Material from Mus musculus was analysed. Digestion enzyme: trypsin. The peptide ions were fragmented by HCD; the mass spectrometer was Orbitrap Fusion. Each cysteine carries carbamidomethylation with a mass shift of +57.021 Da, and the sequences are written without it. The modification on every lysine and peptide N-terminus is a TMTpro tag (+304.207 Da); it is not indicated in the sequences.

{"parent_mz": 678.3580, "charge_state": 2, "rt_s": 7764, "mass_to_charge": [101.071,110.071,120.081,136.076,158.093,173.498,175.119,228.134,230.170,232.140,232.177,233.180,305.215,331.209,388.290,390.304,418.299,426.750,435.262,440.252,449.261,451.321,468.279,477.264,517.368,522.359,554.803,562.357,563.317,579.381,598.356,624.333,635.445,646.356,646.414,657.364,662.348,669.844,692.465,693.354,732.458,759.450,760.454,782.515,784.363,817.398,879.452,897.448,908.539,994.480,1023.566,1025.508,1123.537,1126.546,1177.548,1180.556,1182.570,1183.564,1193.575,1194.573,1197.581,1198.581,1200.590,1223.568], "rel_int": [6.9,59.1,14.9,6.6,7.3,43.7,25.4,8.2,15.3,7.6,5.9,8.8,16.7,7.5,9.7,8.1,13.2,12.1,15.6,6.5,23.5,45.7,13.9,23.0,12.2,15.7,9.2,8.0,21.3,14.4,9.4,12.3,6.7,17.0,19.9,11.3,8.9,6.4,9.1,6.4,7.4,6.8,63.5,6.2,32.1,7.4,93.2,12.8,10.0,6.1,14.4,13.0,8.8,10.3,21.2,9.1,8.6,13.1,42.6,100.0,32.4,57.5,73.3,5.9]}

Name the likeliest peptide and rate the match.
GDFCIQVGR
Confidence: confident

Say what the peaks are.
101.07 imm(Q)
120.08 imm(F)
158.09 y1-NH3
175.12 y1
232.14 y2
305.22 tag ion
331.21 y3
477.26 b2
624.33 b3
669.84 precursor-NH3++
784.36 b4
879.45 y7
897.45 b5
994.48 y8
1025.51 b6
Probable second peptide in the scan: LVENHLDSEIQK (3+), giving y1 451.32, b2 517.37, y2 579.38, b3 646.41, y3 692.47, b4 760.45, y5 908.54, y6 1023.57